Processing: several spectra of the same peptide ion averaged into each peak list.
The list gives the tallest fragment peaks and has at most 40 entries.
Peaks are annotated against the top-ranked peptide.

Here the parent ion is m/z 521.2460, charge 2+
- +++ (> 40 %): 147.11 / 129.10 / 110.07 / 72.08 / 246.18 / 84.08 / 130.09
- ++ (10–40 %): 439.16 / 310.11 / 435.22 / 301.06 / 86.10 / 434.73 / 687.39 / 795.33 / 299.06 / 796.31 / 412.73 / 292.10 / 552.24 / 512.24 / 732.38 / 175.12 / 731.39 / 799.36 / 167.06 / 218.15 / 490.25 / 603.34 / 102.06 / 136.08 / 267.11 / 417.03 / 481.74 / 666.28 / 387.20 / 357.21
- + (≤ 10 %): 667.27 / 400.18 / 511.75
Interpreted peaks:
72.08 → Imm-V
84.08 → Imm-K-NH3
86.10 → Imm-L/I
102.06 → Imm-E
110.07 → Imm-H
129.10 → y1-H2O
130.09 → y1-NH3
147.11 → y1
246.18 → y2
267.11 → int(HE)
292.10 → b3-H2O
310.11 → b3
357.21 → y3-H2O
435.22 → y7^2+
439.16 → b4
490.25 → y4
512.24 → prec-H2O^2+
552.24 → b5
603.34 → y5
667.27 → b6
732.38 → y6
796.31 → b7
Possible peptides: {"GDHELN(deam)EVK": "99%"}
Molecular formula: C43H68N12O18
Calculated monoisotopic mass: 1040.4775 Da
Bond coverage: 7 of 8

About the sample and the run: Sample from Escherichia coli. Fragment ions were generated by HCD.